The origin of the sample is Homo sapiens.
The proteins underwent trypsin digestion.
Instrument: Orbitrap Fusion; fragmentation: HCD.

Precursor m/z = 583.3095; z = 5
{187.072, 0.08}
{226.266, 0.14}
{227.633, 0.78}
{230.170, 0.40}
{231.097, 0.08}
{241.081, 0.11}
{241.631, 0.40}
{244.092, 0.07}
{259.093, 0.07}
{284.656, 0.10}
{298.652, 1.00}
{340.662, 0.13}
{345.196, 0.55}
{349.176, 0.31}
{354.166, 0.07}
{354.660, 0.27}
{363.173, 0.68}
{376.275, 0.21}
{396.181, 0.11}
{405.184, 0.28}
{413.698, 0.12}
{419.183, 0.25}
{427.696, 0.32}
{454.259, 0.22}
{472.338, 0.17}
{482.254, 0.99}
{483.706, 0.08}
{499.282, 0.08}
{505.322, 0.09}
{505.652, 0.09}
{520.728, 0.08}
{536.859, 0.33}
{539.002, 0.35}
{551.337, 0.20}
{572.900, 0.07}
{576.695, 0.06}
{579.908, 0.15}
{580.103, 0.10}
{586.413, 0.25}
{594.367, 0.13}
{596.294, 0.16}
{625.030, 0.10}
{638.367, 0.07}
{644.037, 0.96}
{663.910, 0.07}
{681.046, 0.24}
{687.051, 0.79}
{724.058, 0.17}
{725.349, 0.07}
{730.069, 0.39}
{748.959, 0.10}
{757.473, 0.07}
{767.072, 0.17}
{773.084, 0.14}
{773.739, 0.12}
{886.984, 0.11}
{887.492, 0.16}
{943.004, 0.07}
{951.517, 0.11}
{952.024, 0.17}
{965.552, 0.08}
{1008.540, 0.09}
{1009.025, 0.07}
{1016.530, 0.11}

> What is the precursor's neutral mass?
That works out to 2911.511 Da: (m/z − 1.00728) × 5.

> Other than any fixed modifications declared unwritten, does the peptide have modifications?
Yes (a TMT 6/10/11-plex tag on the N-terminus, a TMT 6/10/11-plex tag on K16 and a TMT 6/10/11-plex tag on K19).

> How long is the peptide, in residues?
19 residues in total.

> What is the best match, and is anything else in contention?
[+229.1629]-DHNEEEGEETGLRDEK[+229.1629]PIK[+229.1629] - 0.99

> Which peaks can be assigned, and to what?
187.072: internal EG; 230.170: tag ion; 231.097: internal ET; 241.081: internal EE-18; 241.631: b2^2; 244.092: internal NE; 259.093: internal EE; 298.652: b3^2; 345.196: b1; 354.166: b4-18^2; 354.660: b4-17^2; 363.173: b4^2; 376.275: y1; 419.183: b5-17^2; 427.696: b5^2; 454.259: a2; 472.338: y4^2; 482.254: b2; 483.706: b6-17^2; 505.322: y9^3; 505.652: y9^3+i; 520.728: b7^2; 536.859: y5^2; 539.002: y10^3; 579.908: prec-17^5; 580.103: prec-17^5+i; 586.413: y3; 594.367: y6^2; 596.294: b3; 625.030: y12^3; 644.037: y13^3; 663.910: y7-17^2; 687.051: y14^3; 730.069: y15^3; 748.959: y9-17^2; 757.473: y9^2; 773.084: y16^3; 965.552: y13^2

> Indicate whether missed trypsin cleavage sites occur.
1; cleavage was missed after R13.